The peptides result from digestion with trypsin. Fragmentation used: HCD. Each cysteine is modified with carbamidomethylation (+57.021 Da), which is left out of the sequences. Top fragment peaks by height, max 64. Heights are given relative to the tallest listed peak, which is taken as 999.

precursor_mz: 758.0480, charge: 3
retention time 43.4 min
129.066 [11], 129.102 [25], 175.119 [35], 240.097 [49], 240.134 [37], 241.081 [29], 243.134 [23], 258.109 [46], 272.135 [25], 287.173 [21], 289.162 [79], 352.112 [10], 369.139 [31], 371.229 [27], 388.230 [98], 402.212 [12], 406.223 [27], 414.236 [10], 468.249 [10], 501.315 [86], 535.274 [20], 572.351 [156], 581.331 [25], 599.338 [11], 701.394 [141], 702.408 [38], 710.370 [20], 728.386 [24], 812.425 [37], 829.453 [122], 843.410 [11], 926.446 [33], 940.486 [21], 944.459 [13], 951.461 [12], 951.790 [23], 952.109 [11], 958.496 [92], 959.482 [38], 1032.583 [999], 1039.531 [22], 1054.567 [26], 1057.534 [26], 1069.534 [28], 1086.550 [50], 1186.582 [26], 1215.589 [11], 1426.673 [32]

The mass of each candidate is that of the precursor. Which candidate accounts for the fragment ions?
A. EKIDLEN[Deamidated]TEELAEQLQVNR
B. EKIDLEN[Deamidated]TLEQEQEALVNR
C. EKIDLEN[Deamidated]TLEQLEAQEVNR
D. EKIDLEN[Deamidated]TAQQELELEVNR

Option B, EKIDLEN[Deamidated]TLEQEQEALVNR. Matched b and y fragment ions: 9 for A, 18 for B, 14 for C and 9 for D.

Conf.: very strong, 99%
What each peak is: {"175.119": "y1", "240.097": "int. EQ-18", "240.134": "b2-18", "243.134": "int. LE", "258.109": "int. EQ", "272.135": "y2-17", "289.162": "y2", "371.229": "b3", "388.230": "y3", "406.223": "y7-18(2+)", "468.249": "b4-18", "501.315": "y4", "572.351": "y5", "581.331": "b5-18", "599.338": "b5", "701.394": "y6", "710.370": "b6-18", "728.386": "b6", "812.425": "y7-17", "829.453": "y7", "843.410": "b7", "926.446": "b8-18", "940.486": "y8-18", "944.459": "b8", "951.461": "y16(2+)", "958.496": "y8", "1039.531": "b9-18", "1057.534": "b9", "1069.534": "y9-17", "1086.550": "y9", "1186.582": "b10", "1215.589": "y10"}